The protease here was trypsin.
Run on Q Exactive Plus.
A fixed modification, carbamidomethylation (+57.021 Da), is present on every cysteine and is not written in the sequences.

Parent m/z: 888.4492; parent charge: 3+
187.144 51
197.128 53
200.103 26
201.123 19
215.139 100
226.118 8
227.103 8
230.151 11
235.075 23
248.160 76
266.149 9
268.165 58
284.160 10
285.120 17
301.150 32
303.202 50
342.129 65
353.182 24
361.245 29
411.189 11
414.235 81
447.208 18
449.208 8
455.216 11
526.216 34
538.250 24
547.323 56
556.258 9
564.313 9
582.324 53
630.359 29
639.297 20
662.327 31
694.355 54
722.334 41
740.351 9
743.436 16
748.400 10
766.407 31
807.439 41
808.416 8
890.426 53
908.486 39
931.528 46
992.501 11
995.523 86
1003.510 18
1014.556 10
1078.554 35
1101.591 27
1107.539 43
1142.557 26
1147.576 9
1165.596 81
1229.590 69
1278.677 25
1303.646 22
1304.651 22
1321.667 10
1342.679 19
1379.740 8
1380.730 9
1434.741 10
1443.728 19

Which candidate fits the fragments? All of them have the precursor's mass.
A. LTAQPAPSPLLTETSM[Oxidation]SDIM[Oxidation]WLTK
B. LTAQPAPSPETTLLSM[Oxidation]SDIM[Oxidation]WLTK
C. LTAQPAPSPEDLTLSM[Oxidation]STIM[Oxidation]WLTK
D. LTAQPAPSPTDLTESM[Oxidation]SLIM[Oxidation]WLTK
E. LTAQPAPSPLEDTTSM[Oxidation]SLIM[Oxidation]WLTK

C, peptide LTAQPAPSPEDLTLSM[Oxidation]STIM[Oxidation]WLTK.

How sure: near certain, 99%
Interpreted peaks: 215.139 -> b2, 995.523 -> y8, 414.235 -> b4, 1165.596 -> y10-CH4SO, 248.160 -> y2, 1229.590 -> y10, 342.129 -> internal PED, 268.165 -> b3-H2O, 547.323 -> y4, 694.355 -> y5, 197.128 -> b2-H2O, 582.324 -> b6, 187.144 -> a2, 931.528 -> y8-CH4SO, 1107.539 -> b11, 807.439 -> y6, 908.486 -> y7, 1078.554 -> y9-CH4SO, 526.216 -> internal PSPED, 301.150 -> internal TAQ, 766.407 -> b8, 361.245 -> y3, 630.359 -> y5-CH4SO, 1142.557 -> y9, 200.103 -> internal AQ, 1278.677 -> y11-CH4SO, 353.182 -> internal PAPS, 235.075 -> internal SM[Oxidation], 1304.651 -> b13-NH3, 1303.646 -> b13-H2O, 639.297 -> internal PSPEDL, 1443.728 -> y12, 1342.679 -> y11, 201.123 -> internal LS, 447.208 -> internal IM[Oxidation]W, 455.216 -> internal PEDL, 230.151 -> y2-H2O, 411.189 -> internal PSPE, 992.501 -> b10, 748.400 -> b8-H2O, 1321.667 -> b13, 1434.741 -> b14, 564.313 -> b6-H2O, 556.258 -> internal PEDLT, 266.149 -> internal PAP, 226.118 -> internal QP, 449.208 -> internal TLSM[Oxidation], 227.103 -> internal PE